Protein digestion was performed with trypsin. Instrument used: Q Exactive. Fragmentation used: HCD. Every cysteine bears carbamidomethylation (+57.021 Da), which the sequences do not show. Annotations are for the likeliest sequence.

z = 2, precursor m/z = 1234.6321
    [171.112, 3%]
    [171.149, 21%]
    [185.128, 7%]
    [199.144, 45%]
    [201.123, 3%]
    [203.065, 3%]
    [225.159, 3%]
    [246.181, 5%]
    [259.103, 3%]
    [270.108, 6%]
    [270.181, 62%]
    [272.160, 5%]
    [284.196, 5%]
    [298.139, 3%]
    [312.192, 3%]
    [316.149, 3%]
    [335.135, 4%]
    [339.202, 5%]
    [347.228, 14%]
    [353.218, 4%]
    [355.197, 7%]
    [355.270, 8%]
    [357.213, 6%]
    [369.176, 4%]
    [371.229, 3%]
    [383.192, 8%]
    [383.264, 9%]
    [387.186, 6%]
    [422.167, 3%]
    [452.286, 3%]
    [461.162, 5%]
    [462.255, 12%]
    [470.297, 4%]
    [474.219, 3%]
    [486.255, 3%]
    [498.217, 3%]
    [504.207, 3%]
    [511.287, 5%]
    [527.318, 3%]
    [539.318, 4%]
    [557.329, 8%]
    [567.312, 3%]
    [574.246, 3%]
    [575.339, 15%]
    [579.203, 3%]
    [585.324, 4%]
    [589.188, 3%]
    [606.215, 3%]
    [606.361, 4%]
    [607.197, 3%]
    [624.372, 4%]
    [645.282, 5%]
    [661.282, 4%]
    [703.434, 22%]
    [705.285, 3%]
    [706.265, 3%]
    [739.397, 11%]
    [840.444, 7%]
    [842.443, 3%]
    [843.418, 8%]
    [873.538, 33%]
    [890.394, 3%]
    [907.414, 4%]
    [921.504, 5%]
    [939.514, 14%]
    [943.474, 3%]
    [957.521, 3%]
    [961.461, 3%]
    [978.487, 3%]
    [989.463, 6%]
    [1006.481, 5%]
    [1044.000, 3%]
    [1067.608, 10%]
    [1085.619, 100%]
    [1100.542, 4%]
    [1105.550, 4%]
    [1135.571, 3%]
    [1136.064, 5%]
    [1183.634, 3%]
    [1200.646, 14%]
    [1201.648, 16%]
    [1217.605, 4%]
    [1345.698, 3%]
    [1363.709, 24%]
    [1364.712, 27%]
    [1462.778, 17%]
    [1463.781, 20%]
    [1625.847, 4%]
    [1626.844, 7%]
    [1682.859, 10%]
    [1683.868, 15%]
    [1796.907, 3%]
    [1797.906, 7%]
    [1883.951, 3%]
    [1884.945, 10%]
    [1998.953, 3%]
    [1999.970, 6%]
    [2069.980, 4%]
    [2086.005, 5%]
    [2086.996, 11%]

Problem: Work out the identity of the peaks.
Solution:
y2	246.181
y3	347.228
y4	462.255
y5	575.339
y6	703.434
y8	873.538
y10	1085.619
y11	1200.646
y12	1363.709
y13	1462.778
y14	1625.847
y15	1682.859
y16	1796.907
y17	1883.951
y18	1998.953
y19	2086.005
y21++	1135.571
b2	199.144
b3	270.181
b4	383.264
b5	470.297
b6	585.324
b9	843.418
b10	1006.481
b11	1105.550
y5-H2O	557.329
y10-H2O	1067.608
y12-H2O	1345.698
b5-H2O	452.286
b6-H2O	567.312
b10-NH3	989.463
a2	171.149
a4	355.270
a10	978.487
int VA	171.112
int AL	185.128
int LS	201.123
int SD	203.065
int SNG	259.103
int PDG	270.108
int ALS	272.160
int VAL	284.196
int LSD-H2O	298.139
int LSD	316.149
int NGY	335.135
int KLD	357.213
int VALS	371.229
int PDGI	383.192
int ALSD	387.186
int SNGY	422.167
int PDGIK	511.287
int PDGIKL	624.372
y21++ iso1	1136.064
y11 iso1	1201.648
y12 iso1	1364.712
y13 iso1	1463.781
y14 iso1	1626.844
y15 iso1	1683.868
y18 iso1	1999.970
y19 iso1	2086.996

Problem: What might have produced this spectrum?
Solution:
- VVALSDSNGYVYDPDGIKLDTVK: high, 99%

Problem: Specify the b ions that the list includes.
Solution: b2, b3, b4, b5, b6, b9, b10 and b11.

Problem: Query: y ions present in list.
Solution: y2, y3, y4, y5, y6, y8, y10, y11, y12, y13, y14, y15, y16, y17, y18, y19 and y21.